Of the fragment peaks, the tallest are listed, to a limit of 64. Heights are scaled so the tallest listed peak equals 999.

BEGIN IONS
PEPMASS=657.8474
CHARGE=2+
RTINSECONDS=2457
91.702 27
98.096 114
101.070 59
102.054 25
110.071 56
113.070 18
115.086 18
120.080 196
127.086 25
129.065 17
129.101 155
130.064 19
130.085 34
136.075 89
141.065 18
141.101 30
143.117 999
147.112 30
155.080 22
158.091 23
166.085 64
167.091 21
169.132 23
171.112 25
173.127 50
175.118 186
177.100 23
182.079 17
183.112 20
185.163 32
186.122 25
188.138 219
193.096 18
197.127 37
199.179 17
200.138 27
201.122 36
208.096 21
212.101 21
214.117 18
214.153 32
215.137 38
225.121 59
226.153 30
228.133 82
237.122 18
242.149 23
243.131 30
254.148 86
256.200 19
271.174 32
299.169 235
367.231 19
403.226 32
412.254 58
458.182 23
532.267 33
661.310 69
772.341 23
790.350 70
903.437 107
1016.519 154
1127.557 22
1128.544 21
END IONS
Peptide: [Carbamidomethyl]-IQLLEEELDR (prob. 90%)
Modified residues: carbamidomethylation on the N-terminus; Chemical formula: C56H95N15O21; Calculated mass: 1313.6827 Da; Error: -1.9 ppm; Observed mass: 1313.680 Da
Ion assignments:
- imm. Q, 101.07
- imm. E, 102.05
- a1, 143.12
- y1-NH3, 158.09
- b1, 171.11
- y1, 175.12
- internal QL-CO, 214.15
- internal LE-CO, 215.14
- internal LE-H2O, 225.12
- internal QL, 242.15
- internal LE, 243.13
- a2, 271.17
- b2, 299.17
- y3, 403.23
- b3, 412.25
- y4, 532.27
- y5, 661.31
- y6-H2O, 772.34
- y6, 790.35
- y7, 903.44
- y8, 1016.52
- y9-NH3, 1127.56

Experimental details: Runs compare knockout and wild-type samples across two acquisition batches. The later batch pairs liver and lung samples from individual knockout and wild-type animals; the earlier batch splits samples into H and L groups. The proteins underwent trypsin digestion. How were the ions fragmented? By HCD.